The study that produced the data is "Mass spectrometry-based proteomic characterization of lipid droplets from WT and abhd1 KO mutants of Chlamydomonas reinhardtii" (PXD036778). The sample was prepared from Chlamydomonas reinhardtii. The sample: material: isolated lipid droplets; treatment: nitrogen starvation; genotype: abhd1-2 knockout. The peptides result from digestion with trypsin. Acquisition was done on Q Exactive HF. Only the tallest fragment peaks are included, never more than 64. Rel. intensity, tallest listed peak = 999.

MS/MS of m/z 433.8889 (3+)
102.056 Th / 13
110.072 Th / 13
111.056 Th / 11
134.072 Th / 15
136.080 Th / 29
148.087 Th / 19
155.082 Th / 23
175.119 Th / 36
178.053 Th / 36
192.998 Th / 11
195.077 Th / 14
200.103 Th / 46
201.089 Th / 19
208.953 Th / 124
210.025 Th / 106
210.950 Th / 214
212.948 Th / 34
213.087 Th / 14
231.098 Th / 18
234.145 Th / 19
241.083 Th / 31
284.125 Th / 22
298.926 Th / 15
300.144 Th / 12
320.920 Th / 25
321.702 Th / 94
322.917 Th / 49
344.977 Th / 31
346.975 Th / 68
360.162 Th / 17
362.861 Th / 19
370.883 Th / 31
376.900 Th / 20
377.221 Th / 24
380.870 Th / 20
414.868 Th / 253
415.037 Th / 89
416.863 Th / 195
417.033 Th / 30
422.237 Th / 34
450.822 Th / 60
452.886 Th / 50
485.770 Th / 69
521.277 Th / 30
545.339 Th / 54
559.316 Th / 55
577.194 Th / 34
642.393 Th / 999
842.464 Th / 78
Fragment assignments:
y1	175.119
y4	545.339
y5	642.393
y5++	321.702
y7	842.464
y9++	485.770
y6-H2O++	377.221
b2-H2O	241.083
a1	102.056
a2	231.098
int(AGA)	200.103
int(EA)	201.089
Likeliest peptide: EEAGAAEPKLER - highly likely
Formula: C54H90N16O21
Calculated mass: 1298.6466 Da
Precursor mass error: -1.4 ppm
Intensity explained: 45%
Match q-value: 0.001
Protein match: DUF1365-domain-containing protein (CHLRE_06g269300v5, A0A2K3DN87)
Organism: Chlamydomonas reinhardtii
Precursor neutral mass: 1298.645 Da
Order taken from the database: E1-A3, G4-A5, A6-E7, K9-E11